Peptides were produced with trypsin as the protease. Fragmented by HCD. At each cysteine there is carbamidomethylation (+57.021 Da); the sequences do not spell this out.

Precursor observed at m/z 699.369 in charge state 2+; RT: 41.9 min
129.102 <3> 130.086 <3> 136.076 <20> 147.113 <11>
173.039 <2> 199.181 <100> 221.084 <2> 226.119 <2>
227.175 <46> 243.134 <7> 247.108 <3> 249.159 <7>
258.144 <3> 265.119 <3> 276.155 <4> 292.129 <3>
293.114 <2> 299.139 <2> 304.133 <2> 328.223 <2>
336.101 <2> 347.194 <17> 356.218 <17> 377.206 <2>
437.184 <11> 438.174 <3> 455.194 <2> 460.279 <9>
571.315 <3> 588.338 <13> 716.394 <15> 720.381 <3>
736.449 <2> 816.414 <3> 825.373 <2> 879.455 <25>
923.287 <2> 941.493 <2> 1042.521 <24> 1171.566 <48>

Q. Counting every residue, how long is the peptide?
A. Its length is 11 residues.

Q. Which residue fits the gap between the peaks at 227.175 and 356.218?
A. The spacing of 129.043 matches glutamate (E), whose residue mass is 129.043.

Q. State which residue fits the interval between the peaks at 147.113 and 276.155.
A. gap=129.042; residue=glutamine (Q) with deamidation; residue mass=129.043

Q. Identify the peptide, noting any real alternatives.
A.
  LIEYYQQLAQ(+0.98)K (confidence 99%)

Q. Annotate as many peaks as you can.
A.
147.113,y1+
276.155,y2+
347.194,y3+
460.279,y4+
588.338,y5+
716.394,y6+
879.455,y7+
1042.521,y8+
1171.566,y9+
227.175,b2+
356.218,b3+
129.102,y1-H2O+
130.086,y1-NH3+
258.144,y2-H2O+
571.315,y5-NH3+
199.181,a2+
328.223,a3+
243.134,int IE
265.119,int EY-CO
292.129,int YQ
293.114,int EY
455.194,int YYQ
136.076,immonium Y

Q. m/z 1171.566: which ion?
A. m/z 1171.566 is y9+: the last 9 residues (EYYQQLAQK), charge 1+.

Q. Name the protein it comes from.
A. Dynactin subunit 4 (DCTN4, Q9UJW0), residues 147 to 157.

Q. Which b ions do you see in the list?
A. b2 and b3.